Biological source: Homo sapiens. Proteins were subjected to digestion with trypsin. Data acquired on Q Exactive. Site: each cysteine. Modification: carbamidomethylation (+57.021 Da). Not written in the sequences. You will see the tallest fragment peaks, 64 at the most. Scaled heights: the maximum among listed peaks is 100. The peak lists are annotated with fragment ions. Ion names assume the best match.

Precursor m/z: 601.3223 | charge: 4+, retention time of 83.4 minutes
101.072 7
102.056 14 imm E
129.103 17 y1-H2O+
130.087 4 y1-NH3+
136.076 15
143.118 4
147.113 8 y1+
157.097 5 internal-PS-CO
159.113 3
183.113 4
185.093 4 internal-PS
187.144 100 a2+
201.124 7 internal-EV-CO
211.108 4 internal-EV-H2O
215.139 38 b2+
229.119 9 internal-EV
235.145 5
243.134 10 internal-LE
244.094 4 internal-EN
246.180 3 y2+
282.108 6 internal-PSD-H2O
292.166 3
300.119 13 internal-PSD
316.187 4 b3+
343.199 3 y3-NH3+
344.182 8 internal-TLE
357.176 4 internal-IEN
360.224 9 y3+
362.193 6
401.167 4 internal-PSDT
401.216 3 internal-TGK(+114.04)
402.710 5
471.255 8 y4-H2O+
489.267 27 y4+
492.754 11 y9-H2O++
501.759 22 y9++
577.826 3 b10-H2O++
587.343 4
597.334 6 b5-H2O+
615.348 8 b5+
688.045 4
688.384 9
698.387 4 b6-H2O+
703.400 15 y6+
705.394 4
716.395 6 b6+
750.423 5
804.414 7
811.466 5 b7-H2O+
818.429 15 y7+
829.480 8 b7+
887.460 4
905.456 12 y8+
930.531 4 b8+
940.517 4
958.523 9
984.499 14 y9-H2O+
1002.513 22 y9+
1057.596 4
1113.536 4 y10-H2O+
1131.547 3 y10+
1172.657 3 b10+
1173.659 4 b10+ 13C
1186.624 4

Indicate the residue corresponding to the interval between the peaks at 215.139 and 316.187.
A difference of 101.048 is observed; it matches threonine (T), residue mass 101.048.

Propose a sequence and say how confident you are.
1. TLTGK(+114.04)TITLEVEPSDTIENVK | 0.99

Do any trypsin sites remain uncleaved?
None were missed.

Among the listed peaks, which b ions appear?
b2, b3, b5, b6, b7, b8 and b10.